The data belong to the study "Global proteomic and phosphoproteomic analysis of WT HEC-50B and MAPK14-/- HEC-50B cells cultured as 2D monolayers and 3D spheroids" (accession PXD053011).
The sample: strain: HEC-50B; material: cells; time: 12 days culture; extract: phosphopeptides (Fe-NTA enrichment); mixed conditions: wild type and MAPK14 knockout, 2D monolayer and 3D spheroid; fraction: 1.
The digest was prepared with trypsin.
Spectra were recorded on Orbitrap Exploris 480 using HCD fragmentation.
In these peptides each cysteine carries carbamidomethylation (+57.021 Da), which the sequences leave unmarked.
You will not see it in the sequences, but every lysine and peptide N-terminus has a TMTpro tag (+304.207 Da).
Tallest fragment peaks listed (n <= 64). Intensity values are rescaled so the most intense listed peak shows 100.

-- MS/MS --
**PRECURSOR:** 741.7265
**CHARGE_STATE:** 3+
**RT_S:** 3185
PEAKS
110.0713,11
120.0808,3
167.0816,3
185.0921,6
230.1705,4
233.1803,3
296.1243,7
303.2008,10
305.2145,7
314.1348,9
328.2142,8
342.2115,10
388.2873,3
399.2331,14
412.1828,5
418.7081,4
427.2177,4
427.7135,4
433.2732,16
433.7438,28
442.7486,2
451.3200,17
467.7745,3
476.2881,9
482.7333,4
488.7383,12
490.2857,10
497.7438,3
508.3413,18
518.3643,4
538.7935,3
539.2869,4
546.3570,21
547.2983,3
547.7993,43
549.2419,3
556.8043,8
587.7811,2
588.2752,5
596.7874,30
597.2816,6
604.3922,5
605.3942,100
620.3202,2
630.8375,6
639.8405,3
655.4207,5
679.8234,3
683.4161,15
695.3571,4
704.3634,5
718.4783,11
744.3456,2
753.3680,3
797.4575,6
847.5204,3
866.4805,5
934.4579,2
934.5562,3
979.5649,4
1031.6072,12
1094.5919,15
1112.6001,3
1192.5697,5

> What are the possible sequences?
- QLHNS[+79.9663]LDPSELPGK, probability 99%

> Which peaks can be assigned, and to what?
* 110.0713 = immonium H
* 167.0816 = PS-H2O internal
* 185.0921 = PS internal
* 296.1243 = PSE-H2O internal
* 303.2008 = y3++
* 305.2145 = cleaved tag
* 314.1348 = PSE internal
* 342.2115 = b3++
* 399.2331 = b4++
* 427.2177 = PSEL internal
* 433.2732 = b1+
* 433.7438 = b5-H3PO4++
* 451.3200 = y1+
* 482.7333 = b5++
* 490.2857 = b6-H3PO4++
* 508.3413 = y2+
* 518.3643 = a2+
* 546.3570 = b2+
* 547.7993 = b7-H3PO4++
* 587.7811 = b7-H2O++
* 588.2752 = b7-NH3++
* 596.7874 = b7++
* 605.3942 = y3+
* 639.8405 = b9-H3PO4++
* 655.4207 = a3+
* 679.8234 = b9-H2O++
* 683.4161 = b3+
* 704.3634 = b10-H3PO4++
* 718.4783 = y4+
* 744.3456 = b10-H2O++
* 797.4575 = b4+
* 847.5204 = y5+
* 866.4805 = b5-H3PO4+
* 934.5562 = y6+
* 979.5649 = b6-H3PO4+
* 1031.6072 = y7+
* 1094.5919 = b7-H3PO4+
* 1192.5697 = b7+

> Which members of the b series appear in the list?
b1, b2, b3, b4, b5 and b7.

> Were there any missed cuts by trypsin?
None present.

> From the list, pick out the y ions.
y1, y2, y3, y4, y5, y6 and y7.

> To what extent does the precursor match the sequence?
The deviation from the calculated m/z of 741.7271 is -0.8 ppm.